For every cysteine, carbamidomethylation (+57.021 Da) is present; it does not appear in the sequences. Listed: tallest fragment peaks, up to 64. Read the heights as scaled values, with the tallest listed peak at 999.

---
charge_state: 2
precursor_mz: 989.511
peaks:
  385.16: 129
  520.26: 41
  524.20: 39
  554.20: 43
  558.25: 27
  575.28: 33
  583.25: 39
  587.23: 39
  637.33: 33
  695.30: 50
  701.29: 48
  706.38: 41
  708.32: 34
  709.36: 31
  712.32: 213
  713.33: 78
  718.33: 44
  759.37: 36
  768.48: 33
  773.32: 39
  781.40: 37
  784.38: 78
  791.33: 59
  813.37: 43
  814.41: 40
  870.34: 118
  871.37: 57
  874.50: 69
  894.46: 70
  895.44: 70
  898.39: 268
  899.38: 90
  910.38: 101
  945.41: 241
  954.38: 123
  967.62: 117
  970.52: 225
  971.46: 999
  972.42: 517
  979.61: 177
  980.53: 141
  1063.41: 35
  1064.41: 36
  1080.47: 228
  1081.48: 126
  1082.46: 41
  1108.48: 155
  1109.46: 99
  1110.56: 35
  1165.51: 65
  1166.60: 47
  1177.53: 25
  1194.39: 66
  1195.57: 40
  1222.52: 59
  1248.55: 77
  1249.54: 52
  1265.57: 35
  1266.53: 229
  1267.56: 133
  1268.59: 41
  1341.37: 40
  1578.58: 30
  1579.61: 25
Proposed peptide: VR[Label:13C(6)15N(4)]EEIFNPLGTPSQNMK[Label:13C(6)15N(2)]
ID confidence: firm, 99%
Elemental formula: C73[13C]12H138N18[15N]6O27S | Intensity explained: 36% | Cleavages seen: 7 of 16 | Taxon: Homo sapiens | Residues whose order the peaks leave open: V1-E4, P8-L9, P12-K17
Ion assignments:
712.32 → y(6)
813.37 → y(7) +T
870.34 → y(8) +G
1080.47 → y(10) +PL
524.20 → b(4)
637.33 → b(5) +I
784.38 → b(6) +F
898.39 → b(7) +N
1108.48 → b(9) +PL
1165.51 → b(10) +G
1266.53 → b(11) +T
695.30 → y(6)-NH3
1063.41 → y(10)-NH3
1177.53 → y(11)-NH3
1248.55 → b(11)-H2O
713.33 → y(6) 13C
871.37 → y(8) 13C
899.38 → b(7) 13C
1081.48 → y(10) 13C
1109.46 → b(9) 13C
1166.60 → b(10) 13C
1267.56 → b(11) 13C

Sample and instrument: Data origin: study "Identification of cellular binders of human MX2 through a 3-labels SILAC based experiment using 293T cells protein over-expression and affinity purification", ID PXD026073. The sample was taken from Homo sapiens. The protease used was trypsin. Mass spectrometer: LTQ Orbitrap Velos. Fragments were measured at unit resolution, so match them within 0.5 m/z.